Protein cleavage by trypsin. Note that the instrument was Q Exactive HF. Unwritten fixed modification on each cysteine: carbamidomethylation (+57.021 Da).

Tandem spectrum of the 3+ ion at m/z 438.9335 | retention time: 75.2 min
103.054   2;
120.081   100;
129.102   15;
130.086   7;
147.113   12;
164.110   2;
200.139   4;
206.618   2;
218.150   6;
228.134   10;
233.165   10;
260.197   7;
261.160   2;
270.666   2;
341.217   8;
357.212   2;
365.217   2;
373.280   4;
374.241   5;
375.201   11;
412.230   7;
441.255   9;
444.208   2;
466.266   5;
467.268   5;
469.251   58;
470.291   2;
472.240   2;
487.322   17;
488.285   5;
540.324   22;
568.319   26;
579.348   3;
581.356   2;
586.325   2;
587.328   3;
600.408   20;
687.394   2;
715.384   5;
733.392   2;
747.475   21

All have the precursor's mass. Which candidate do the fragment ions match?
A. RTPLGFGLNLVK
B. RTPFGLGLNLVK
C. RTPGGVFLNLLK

It is C, RTPGGVFLNLLK. For the b and y ions, the match counts are 1 for A, 1 for B and 12 for C.

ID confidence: 99%
Matched peaks:
120.081,immonium F
129.102,y1-H2O
130.086,y1-NH3
147.113,y1
200.139,int LN-CO
206.618,b4^2+
228.134,int LN
233.165,int FL-CO
260.197,y2
261.160,int FL
341.217,int LNL
373.280,y3
374.241,y6^2+
375.201,int FLN
412.230,b4
441.255,a5
469.251,b5
487.322,y4
488.285,int FLNL
540.324,a6
568.319,b6
600.408,y5
687.394,a7
715.384,b7
747.475,y6
Apparently also in the isolation window: KVEDLFLTFAK, charge 3, m/z 437.58; its peaks: y2 218.150, b3 357.212, y3 365.217, y4 466.266, b4 472.240, y5 579.348